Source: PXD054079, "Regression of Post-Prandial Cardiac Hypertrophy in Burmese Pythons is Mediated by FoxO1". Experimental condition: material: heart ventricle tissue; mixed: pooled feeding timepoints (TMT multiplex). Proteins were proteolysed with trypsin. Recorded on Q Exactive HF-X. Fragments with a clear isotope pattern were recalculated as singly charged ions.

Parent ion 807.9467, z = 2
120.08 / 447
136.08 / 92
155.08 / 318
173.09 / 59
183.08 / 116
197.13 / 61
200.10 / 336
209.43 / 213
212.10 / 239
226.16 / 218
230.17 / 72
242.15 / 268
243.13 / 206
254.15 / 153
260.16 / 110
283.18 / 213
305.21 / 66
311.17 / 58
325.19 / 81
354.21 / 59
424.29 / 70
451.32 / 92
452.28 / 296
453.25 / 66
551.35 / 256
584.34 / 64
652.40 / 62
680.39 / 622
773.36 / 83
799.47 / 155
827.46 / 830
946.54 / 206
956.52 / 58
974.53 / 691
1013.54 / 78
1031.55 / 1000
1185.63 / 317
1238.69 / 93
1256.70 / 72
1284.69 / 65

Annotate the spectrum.
120.08  immonium F
155.08  int GP
200.10  int AQ
212.10  int GPG
242.15  y(2)-H2O
243.13  y(2)-NH3
254.15  int PGV
260.16  y(2)
305.21  cleaved tag
311.17  int GPGV
325.19  int PGVA
424.29  a(1)
452.28  b(1)
453.25  int PGVAQ
551.35  b(2)
584.34  y(6)
652.40  a(3)
680.39  b(3)
799.47  a(4)
827.46  b(4)
946.54  a(5)
956.52  b(5)-H2O
974.53  b(5)
1013.54  b(6)-H2O
1031.55  b(6)
1185.63  b(8)
1256.70  a(9)
1284.69  b(9)

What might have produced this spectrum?
* [+304.2071]-FVEFFGPGVAQL [secure, 99%]

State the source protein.
Cytoplasmic aconitate hydratase (LOC103055484, A0A9F5J0C0), residues 277 to 288.

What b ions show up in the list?
b1, b2, b3, b4, b5, b6, b8 and b9.

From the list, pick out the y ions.
y2 and y6.

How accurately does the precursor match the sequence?
The mass error is +0.6 ppm, as the calculated m/z is 807.9462.